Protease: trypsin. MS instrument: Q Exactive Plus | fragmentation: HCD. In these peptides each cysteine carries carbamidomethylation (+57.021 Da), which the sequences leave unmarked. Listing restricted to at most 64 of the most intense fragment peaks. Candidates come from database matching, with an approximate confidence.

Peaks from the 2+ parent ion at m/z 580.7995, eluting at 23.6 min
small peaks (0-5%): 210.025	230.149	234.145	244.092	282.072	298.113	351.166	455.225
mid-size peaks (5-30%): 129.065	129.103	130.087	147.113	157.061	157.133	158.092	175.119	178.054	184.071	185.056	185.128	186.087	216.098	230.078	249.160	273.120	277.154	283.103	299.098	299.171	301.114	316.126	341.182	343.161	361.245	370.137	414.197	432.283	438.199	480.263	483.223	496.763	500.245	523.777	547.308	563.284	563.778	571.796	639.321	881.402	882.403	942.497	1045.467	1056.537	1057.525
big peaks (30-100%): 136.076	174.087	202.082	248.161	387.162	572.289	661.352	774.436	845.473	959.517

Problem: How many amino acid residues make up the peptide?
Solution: Its length is 11 residues.

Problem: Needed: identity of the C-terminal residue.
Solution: Lysine (K)

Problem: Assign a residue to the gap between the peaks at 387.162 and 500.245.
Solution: A residue mass of 113.084, that of leucine or isoleucine (L/I), matches the observed gap of 113.083.

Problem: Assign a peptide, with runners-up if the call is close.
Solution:
1. NSNAINDALTK: 99%

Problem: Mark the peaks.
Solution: y1 at 147.113 | y2 at 248.161 | y3 at 361.245 | y4 at 432.283 | y5 at 547.308 | y6 at 661.352 | y7 at 774.436 | y8 at 845.473 | y9 at 959.517 | y9(2+) at 480.263 | y10(2+) at 523.777 | b2 at 202.082 | b3 at 316.126 | b4 at 387.162 | b5 at 500.245 | y1-18 at 129.103 | y1-17 at 130.087 | y2-18 at 230.149 | y9-17 at 942.497 | b2-18 at 184.071 | b2-17 at 185.056 | b3-18 at 298.113 | b3-17 at 299.098 | b4-17 at 370.137 | b5-17 at 483.223 | a2 at 174.087 | precursor-18(2+) at 571.796 | precursor-17(2+) at 572.289 | int. AI-28 at 157.133 | int. NA-28 at 158.092 | int. AI at 185.128 | int. NA at 186.087 | int. ND at 230.078 | int. SNA at 273.120 | int. NAI at 299.171 | int. NDA at 301.114 | int. IND at 343.161 | int. AIND at 414.197

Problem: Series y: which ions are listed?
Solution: y1, y2, y3, y4, y5, y6, y7, y8, y9 and y10.

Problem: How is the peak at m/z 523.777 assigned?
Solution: m/z 523.777 represents y10(2+), namely the last 10 residues (SNAINDALTK), charge 2+.